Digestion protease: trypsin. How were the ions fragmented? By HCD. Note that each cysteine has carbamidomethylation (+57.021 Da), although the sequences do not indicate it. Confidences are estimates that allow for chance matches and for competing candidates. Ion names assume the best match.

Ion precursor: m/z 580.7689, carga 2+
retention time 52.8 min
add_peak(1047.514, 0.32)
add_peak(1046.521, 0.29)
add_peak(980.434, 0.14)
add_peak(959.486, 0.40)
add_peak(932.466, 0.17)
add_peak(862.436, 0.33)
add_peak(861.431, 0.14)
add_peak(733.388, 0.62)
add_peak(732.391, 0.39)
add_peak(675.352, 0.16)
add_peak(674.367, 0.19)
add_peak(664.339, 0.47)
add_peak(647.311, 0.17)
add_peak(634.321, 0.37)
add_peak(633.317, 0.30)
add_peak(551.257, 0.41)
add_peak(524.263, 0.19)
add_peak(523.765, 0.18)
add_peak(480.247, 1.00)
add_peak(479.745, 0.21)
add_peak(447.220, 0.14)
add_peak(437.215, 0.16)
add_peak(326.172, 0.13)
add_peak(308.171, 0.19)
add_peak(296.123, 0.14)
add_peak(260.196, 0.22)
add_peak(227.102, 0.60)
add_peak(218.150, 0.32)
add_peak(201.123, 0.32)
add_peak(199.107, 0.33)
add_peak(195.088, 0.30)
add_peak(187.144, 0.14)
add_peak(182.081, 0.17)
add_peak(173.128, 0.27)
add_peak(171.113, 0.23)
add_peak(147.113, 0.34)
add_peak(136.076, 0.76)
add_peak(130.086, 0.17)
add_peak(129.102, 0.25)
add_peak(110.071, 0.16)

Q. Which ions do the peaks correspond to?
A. [(182.081, "y1 +Y"), (296.123, "y2 +N"), (195.088, "b2 +GH"), (308.171, "b3 +L"), (437.215, "b4 +E"), (551.257, "b5 +N"), (664.339, "b6 +I"), (647.311, "b6-NH3"), (110.071, "immonium H"), (136.076, "immonium Y")]

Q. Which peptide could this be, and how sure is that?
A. GHLENISNNY (very high, 99%)

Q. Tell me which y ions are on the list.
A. y1 and y2.

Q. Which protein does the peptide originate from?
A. Aconitate hydratase, mitochondrial (ACO1, P82611, Candida albicans), residues 606 to 615.

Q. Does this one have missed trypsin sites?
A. There are none.

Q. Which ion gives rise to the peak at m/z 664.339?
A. Peak at m/z 664.339, assigned b6: the first 6 residues (GHLENI), charge 1+.